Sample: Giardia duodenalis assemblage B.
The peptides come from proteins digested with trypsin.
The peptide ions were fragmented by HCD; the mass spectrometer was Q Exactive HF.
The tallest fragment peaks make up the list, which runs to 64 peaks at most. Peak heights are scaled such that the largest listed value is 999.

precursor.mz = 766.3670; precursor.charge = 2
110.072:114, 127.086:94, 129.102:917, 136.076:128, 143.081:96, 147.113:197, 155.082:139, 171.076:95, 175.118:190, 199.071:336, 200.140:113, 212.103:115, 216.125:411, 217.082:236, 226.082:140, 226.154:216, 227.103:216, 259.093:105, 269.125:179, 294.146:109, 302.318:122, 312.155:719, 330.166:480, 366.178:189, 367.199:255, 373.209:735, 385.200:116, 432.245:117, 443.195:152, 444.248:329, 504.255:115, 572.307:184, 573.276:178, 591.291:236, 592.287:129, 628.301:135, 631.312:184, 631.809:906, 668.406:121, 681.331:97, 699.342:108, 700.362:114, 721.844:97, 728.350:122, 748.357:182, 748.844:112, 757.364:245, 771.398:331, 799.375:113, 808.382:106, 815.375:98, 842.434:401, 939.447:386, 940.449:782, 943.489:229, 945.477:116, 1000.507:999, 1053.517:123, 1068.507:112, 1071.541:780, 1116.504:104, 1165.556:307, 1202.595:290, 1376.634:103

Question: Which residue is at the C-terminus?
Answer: Residue: lysine (K).

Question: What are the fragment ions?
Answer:
147.113,y1 +K
373.209,y3 +PE
444.248,y4 +A
572.307,y5 +Q
700.362,y6 +Q
771.398,y7 +A
842.434,y8 +A
943.489,y9 +T
1000.507,y10 +G
1071.541,y11 +A
1202.595,y12 +M
217.082,b2 +ES
330.166,b3 +L
129.102,y1-H2O
199.071,b2-H2O
312.155,b3-H2O
443.195,b4-H2O
757.364,parent-H2O++
143.081,internal AA
227.103,internal PE

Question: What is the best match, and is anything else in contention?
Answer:
1. ESLMAGTAAQQAPEK	0.90

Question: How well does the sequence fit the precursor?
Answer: m/z calculated: 766.3747. Resulting error: -10.0 ppm.